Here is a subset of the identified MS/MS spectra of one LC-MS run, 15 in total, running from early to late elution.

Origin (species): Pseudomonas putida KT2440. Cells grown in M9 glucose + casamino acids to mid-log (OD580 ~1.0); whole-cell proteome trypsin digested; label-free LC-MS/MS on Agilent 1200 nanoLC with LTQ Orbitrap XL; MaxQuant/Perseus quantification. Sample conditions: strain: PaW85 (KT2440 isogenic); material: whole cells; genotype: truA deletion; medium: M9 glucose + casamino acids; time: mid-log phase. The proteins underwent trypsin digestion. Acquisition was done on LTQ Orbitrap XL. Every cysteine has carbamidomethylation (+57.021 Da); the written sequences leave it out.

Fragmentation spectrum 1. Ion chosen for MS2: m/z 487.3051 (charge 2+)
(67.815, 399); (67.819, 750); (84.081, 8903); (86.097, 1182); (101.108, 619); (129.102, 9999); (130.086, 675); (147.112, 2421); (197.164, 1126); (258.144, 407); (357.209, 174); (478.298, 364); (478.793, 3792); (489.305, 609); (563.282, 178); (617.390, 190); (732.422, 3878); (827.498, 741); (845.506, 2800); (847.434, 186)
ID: KIDKTLQK
Estimated confidence: 0.99
Cleavages seen: 5 of 7
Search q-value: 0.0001
Measured neutral mass: 972.596 Da
Fragment assignments:
* 84.08 = immonium K-NH3
* 86.10 = immonium L/I
* 101.11 = a1
* 129.10 = y1-H2O
* 130.09 = y1-NH3
* 147.11 = y1
* 258.14 = y2-NH3
* 357.21 = b3
* 478.30 = precursor-H2O^2
* 478.79 = precursor-NH3^2
* 489.31 = y4
* 617.39 = y5
* 732.42 = y6
* 827.50 = b7
* 845.51 = y7

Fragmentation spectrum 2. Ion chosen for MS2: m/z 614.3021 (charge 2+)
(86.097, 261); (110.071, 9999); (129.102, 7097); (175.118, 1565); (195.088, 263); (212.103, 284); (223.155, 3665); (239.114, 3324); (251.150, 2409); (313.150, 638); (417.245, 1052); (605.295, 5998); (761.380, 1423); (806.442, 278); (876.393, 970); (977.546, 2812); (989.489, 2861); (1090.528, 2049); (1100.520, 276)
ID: HTLDGTADIER
Estimated confidence: 0.99
Cleavages seen: 6 of 10
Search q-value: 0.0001
Measured neutral mass: 1226.590 Da
Fragment assignments:
* 86.10 = immonium L/I
* 110.07 = immonium H
* 175.12 = y1
* 239.11 = b2
* 313.15 = b6^2
* 417.25 = y3
* 605.30 = precursor-H2O^2
* 761.38 = y7
* 989.49 = y9
* 1090.53 = y10

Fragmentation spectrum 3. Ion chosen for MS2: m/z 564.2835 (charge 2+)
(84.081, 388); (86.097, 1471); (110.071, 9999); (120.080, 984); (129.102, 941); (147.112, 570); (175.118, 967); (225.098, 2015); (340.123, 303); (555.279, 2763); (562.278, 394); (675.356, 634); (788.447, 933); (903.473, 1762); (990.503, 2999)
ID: HSDLLVCGAR
Estimated confidence: 0.99
Cleavages seen: 6 of 9
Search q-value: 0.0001
Measured neutral mass: 1126.552 Da
Fragment assignments:
* 86.10 = immonium L/I
* 110.07 = immonium H
* 175.12 = y1
* 225.10 = b2
* 340.12 = b3
* 555.28 = precursor-H2O^2
* 562.28 = y5
* 675.36 = y6
* 788.45 = y7
* 903.47 = y8
* 990.50 = y9

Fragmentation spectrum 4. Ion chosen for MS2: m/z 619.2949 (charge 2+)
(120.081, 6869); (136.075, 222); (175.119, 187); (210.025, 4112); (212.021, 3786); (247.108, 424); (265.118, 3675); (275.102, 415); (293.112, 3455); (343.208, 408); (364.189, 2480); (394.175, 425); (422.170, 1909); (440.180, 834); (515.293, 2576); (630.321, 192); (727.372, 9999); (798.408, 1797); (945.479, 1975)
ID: EYFAPDTAPAR
Estimated confidence: 0.99
Cleavages seen: 7 of 10
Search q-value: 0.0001
Measured neutral mass: 1236.575 Da
Fragment assignments:
* 120.08 = immonium F
* 136.08 = immonium Y
* 175.12 = y1
* 265.12 = a2
* 275.10 = b2-H2O
* 293.11 = b2
* 343.21 = y3
* 364.19 = y7^2
* 422.17 = b3-H2O
* 440.18 = b3
* 515.29 = y5
* 630.32 = y6
* 727.37 = y7
* 798.41 = y8
* 945.48 = y9

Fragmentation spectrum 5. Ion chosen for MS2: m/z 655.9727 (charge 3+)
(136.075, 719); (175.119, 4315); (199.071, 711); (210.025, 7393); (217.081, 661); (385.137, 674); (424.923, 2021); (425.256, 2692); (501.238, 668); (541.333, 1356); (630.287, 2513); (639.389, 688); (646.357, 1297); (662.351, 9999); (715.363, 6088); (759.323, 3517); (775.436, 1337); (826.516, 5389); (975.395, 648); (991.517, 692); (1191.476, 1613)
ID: RASDAEESESELPAAFEK
Estimated confidence: 0.90
Cleavages seen: 6 of 17
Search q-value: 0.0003
Measured neutral mass: 1964.896 Da
Fragment assignments:
* 501.24 = b5
* 630.29 = b6
* 662.35 = y6
* 759.32 = b7
* 775.44 = y7
* 975.40 = b9
* 991.52 = y9
* 1191.48 = b11

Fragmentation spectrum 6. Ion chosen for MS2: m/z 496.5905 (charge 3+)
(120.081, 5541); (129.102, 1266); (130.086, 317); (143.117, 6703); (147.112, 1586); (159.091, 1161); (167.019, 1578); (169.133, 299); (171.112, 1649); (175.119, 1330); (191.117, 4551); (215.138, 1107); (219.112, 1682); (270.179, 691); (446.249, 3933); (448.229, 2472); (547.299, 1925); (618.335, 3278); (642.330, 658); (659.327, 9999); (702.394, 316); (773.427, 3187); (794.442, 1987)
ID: AVWREPMAVSWR
Estimated confidence: 0.99
Cleavages seen: 6 of 11
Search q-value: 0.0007
Measured neutral mass: 1486.750 Da
Fragment assignments:
* 143.12 = a2
* 159.09 = immonium W
* 171.11 = b2
* 175.12 = y1
* 448.23 = y3
* 547.30 = y4
* 618.34 = y5
* 642.33 = b5
* 659.33 = y10^2

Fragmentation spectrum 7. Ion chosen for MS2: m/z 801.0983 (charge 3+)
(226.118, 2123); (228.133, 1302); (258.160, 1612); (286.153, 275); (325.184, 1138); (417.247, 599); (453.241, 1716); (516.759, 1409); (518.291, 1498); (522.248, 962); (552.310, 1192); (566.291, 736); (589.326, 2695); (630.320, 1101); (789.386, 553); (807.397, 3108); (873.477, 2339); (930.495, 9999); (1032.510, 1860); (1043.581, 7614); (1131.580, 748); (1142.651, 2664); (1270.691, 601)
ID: WVKETYPQVQVIGGNIATGAAAK
Estimated confidence: 0.99
Cleavages seen: 11 of 22
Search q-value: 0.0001
Measured neutral mass: 2400.273 Da
Fragment assignments:
* 226.12 = internal PQ
* 228.13 = internal QV
* 258.16 = a2
* 286.15 = b2
* 325.18 = internal PQV
* 417.25 = y5
* 453.24 = internal PQVQ
* 516.76 = b8^2
* 518.29 = y6
* 552.31 = internal PQVQV
* 566.29 = b9^2
* 589.33 = y7
* 630.32 = b10^2
* 789.39 = b6-H2O
* 807.40 = b6
* 873.48 = y10
* 930.50 = y11
* 1032.51 = b8
* 1043.58 = y12
* 1131.58 = b9
* 1142.65 = y13
* 1270.69 = y14

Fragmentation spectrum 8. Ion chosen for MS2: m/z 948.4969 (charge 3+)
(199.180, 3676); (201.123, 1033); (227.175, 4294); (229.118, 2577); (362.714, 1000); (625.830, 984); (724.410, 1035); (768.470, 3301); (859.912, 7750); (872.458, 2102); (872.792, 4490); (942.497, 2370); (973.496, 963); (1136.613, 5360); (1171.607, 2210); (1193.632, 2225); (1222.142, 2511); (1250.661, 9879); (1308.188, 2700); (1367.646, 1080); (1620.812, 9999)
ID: VETATADALHCVVIIGGPLSDHKGINR
Estimated confidence: 0.90
Cleavages seen: 8 of 26
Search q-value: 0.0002
Measured neutral mass: 2842.469 Da
Fragment assignments:
* 199.18 = internal II-CO
* 201.12 = a2
* 227.18 = internal II
* 229.12 = b2
* 362.71 = y6^2
* 625.83 = y12^2
* 724.41 = y6
* 872.46 = y25^3
* 872.79 = y25^3 isotope
* 942.50 = precursor-H2O^3
* 1136.61 = y10
* 1171.61 = y22^2
* 1193.63 = y11
* 1222.14 = y23^2
* 1250.66 = y12
* 1308.19 = y25^2
* 1367.65 = b13

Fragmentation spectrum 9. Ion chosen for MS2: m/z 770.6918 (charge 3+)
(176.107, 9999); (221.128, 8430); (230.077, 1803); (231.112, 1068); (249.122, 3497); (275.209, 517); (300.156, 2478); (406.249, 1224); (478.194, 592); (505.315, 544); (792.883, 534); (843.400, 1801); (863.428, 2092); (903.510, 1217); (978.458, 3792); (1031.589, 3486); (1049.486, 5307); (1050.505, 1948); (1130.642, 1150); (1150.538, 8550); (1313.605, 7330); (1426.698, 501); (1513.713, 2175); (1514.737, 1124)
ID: FTDNFTASLYTADNEDVMKK
Estimated confidence: 0.99
Cleavages seen: 14 of 19
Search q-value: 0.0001
Measured neutral mass: 2309.054 Da
Fragment assignments:
* 221.13 = a2
* 230.08 = internal DN
* 231.11 = b2-H2O
* 249.12 = b2
* 275.21 = y2
* 406.25 = y3
* 478.19 = b4
* 505.32 = y4
* 792.88 = y14^2
* 843.40 = y15^2
* 863.43 = y7
* 978.46 = y8
* 1049.49 = y9
* 1150.54 = y10
* 1313.61 = y11
* 1426.70 = y12
* 1513.71 = y13

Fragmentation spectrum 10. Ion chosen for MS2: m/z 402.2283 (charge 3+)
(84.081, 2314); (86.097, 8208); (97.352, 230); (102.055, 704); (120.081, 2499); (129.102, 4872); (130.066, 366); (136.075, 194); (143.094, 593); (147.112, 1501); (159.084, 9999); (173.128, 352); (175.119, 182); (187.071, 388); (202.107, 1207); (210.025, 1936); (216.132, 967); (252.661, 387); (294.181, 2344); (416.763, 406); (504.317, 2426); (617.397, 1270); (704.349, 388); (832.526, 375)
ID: DAWSKLPIFK
Estimated confidence: 0.99
Cleavages seen: 6 of 9
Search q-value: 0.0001
Measured neutral mass: 1203.663 Da
Fragment assignments:
* 84.08 = immonium K-NH3
* 86.10 = immonium L/I
* 120.08 = immonium F
* 129.10 = y1-H2O
* 147.11 = y1
* 187.07 = b2
* 216.13 = internal SK
* 252.66 = y4^2
* 294.18 = y2
* 416.76 = y7^2
* 504.32 = y4
* 617.40 = y5
* 832.53 = y7

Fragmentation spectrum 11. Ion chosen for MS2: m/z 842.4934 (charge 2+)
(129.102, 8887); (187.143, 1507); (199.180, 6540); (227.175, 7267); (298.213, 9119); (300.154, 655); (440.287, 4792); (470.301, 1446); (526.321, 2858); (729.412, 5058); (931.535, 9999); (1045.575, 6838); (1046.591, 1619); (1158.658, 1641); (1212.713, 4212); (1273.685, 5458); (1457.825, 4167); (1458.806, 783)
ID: IIAIDINPAKFEIAR
Estimated confidence: 0.90
Cleavages seen: 6 of 14
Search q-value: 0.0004
Measured neutral mass: 1682.972 Da
Fragment assignments:
* 199.18 = a2
* 227.18 = b2
* 298.21 = b3
* 300.15 = internal AID
* 526.32 = b5
* 729.41 = y13^2
* 931.54 = y8
* 1045.58 = y9
* 1158.66 = y10
* 1273.69 = y11
* 1457.83 = y13

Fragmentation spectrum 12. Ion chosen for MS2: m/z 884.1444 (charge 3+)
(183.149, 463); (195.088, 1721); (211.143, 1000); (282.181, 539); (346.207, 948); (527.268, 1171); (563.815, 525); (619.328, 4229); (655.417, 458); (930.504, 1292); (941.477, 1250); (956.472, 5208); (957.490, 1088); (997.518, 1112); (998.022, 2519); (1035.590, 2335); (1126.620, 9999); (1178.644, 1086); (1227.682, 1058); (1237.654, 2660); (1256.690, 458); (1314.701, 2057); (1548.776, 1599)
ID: GLITDRNGEPLAVSTPVTTLWANPK
Estimated confidence: 0.90
Cleavages seen: 8 of 24
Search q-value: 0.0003
Measured neutral mass: 2649.411 Da
Fragment assignments:
* 183.15 = internal PL-CO
* 211.14 = internal PL
* 282.18 = internal PLA
* 527.27 = b10^2
* 563.82 = y10^2
* 619.33 = b12^2
* 930.50 = y8
* 956.47 = b9
* 998.02 = y19^2
* 1126.62 = y10
* 1227.68 = y11
* 1237.65 = b12
* 1314.70 = y12

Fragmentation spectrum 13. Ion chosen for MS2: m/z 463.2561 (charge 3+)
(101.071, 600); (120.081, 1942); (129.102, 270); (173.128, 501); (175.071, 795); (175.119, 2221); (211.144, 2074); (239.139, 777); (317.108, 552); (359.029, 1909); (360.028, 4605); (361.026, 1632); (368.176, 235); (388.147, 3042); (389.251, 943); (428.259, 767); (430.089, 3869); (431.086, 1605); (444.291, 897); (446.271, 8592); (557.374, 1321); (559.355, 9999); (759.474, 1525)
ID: DSNAIQSILGTIR
Estimated confidence: 0.99
Cleavages seen: 7 of 12
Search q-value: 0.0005
Measured neutral mass: 1386.746 Da
Fragment assignments:
* 101.07 = immonium Q
* 175.07 = a2
* 175.12 = y1
* 317.11 = b3
* 388.15 = b4
* 389.25 = y3
* 428.26 = y4-H2O
* 446.27 = y4
* 559.36 = y5
* 759.47 = y7

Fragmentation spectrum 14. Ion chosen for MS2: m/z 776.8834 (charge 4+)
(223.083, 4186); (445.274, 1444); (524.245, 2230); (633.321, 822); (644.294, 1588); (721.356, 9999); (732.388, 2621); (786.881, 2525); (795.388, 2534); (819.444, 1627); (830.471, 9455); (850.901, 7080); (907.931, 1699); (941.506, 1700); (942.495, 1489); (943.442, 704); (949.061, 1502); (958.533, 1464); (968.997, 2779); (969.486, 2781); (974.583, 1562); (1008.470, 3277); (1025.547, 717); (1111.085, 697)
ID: ASHDIFGRLESLDMQLSDMQGSLQGQLK
Estimated confidence: 0.90
Cleavages seen: 8 of 27
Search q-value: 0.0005
Measured neutral mass: 3103.504 Da
Fragment assignments:
* 445.27 = y4
* 524.25 = b5
* 721.36 = b13^2
* 786.88 = b14^2
* 830.47 = y8
* 850.90 = b15^2
* 941.51 = y9-NH3
* 958.53 = y9
* 1008.47 = b18^2

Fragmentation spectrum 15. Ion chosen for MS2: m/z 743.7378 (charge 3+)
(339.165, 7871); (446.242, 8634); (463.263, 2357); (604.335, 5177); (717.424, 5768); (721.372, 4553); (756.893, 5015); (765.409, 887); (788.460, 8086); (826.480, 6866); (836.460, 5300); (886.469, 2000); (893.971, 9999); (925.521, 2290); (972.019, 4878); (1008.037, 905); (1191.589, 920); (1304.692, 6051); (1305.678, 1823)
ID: SSIREFLASEALHALGIATSR
Estimated confidence: 0.90
Cleavages seen: 5 of 20
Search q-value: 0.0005
Measured neutral mass: 2228.192 Da
Fragment assignments:
* 463.26 = y9^2
* 604.34 = y6
* 717.42 = y7
* 721.37 = b13^2
* 756.89 = b14^2
* 788.46 = y8
* 886.47 = b8-H2O
* 925.52 = y9
* 1191.59 = b11
* 1304.69 = b12